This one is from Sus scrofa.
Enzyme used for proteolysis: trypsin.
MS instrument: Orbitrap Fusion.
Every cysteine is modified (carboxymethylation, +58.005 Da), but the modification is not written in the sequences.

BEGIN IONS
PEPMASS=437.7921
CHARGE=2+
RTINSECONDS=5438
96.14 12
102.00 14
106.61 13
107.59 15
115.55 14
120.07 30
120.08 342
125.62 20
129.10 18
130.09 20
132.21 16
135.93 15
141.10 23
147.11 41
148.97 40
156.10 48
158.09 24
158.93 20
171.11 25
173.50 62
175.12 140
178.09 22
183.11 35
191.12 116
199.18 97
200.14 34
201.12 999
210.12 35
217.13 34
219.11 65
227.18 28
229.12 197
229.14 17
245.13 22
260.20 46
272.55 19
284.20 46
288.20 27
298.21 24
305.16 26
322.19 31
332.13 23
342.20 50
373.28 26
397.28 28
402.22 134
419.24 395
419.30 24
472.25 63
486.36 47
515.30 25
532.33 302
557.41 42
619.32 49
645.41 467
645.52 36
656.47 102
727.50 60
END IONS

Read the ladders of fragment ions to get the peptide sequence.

The precursor is at m/z 437.7921, its charge is 2+, and its neutral mass is 873.570 Da.

The y series goes from the C-terminus, and its starting value is water plus a proton (19.018):
y1 147.11: +128.09 = K
y2 260.20: +113.09 = L/I
y3 373.28: +113.08 = L/I
y4 486.36: +113.08 = L/I
y5 557.41: +71.05 = A
y6 656.47: +99.06 = V
y7 727.50: +71.03 = A
Mass difference, last y ion to MH+: 147.08 = F

We match the spectrum to FAVALLLK, calculated mass 873.569 Da. Telling L from I takes more than these masses.

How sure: 0.99
Assigned peaks:
| m/z | ion |
|---|---|
| 147.11 | y1 |
| 260.20 | y2 |
| 373.28 | y3 |
| 486.36 | y4 |
| 557.41 | y5 |
| 656.47 | y6 |
| 727.50 | y7 |
| 219.11 | b2 |
| 129.10 | y1-H2O |
| 130.09 | y1-NH3 |
| 191.12 | a2 |
| 120.08 | immonium F |
Probable second peptide in the scan: DILLPFR (2+, m/z 437.26): y1 175.12, b2 229.12, y2 322.19, b3 342.20, y3 419.24, y4 532.33, y5 645.41